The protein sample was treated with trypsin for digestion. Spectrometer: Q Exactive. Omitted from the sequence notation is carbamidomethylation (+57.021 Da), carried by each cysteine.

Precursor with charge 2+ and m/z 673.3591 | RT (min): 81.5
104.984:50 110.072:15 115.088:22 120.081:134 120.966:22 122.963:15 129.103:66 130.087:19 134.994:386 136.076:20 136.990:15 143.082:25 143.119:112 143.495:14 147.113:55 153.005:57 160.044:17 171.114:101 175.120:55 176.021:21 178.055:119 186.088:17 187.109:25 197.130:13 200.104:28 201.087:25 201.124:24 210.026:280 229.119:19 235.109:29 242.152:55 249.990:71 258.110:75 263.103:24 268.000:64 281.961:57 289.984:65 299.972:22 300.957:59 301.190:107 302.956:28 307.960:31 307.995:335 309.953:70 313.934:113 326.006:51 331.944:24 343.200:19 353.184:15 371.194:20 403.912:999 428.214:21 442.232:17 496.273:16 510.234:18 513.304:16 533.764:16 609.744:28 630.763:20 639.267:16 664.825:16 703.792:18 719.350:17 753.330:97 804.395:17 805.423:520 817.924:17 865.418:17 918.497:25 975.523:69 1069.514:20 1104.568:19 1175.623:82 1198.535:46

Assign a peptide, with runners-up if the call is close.
AVAEGIPVVGYDR
Chance of being right: 0.99
Other possibilities: none

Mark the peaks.
y1 +R = 175.120; y4 +GYD = 510.234; y7 +PVV = 805.423; y8 +I = 918.497; y9 +G = 975.523; y10 +E = 1104.568; y11 +A = 1175.623; b2 +AV = 171.114; b3 +A = 242.152; b4 +E = 371.194; b5 +G = 428.214; b4-18 = 353.184; a2 = 143.119; a4 = 343.200; internal AEG = 258.110; imm(Y) = 136.076

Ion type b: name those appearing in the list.
b2, b3, b4 and b5.

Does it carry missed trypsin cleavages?
Missed cleavages: none.

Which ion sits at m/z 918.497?
m/z 918.497 corresponds to y8, i.e. the last 8 residues (IPVVGYDR), charge 1+.

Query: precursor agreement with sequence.
Referenced to the computed m/z of 673.3592, the error is -0.1 ppm.